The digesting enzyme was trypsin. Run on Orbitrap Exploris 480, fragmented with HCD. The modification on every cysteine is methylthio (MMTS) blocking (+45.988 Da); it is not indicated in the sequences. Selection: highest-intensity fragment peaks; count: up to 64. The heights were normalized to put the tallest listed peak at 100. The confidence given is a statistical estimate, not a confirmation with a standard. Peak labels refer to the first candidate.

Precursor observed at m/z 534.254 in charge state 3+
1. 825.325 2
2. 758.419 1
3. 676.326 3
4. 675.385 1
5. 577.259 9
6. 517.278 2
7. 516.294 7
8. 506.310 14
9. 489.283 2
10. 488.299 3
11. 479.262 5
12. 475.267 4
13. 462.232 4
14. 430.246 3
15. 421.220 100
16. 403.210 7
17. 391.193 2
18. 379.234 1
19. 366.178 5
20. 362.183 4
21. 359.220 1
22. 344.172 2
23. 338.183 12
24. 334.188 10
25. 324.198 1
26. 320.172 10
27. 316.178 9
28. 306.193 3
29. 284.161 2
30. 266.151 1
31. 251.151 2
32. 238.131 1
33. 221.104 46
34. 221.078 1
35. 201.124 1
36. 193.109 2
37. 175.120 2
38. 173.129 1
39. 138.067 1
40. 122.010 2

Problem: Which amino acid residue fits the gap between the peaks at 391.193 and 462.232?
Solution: Spacing 71.039 -> alanine (A), residue mass 71.037.

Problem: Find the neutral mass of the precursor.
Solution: 1599.740 Da, which is the difference m/z − 1.00728 multiplied by 3.

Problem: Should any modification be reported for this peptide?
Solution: No, nothing to report.

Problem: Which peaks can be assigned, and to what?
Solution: y1 at 175.120, y3 at 391.193, y4 at 462.232, y5 at 577.259, y6 at 676.326, y7 at 825.325, b3 at 366.178, b4 at 479.262, b6 at 675.385, b7-H2O at 758.419, a2 at 201.124, a3 at 338.183

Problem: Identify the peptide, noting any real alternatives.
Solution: DLHLPVTCVDASER
Certainty: very high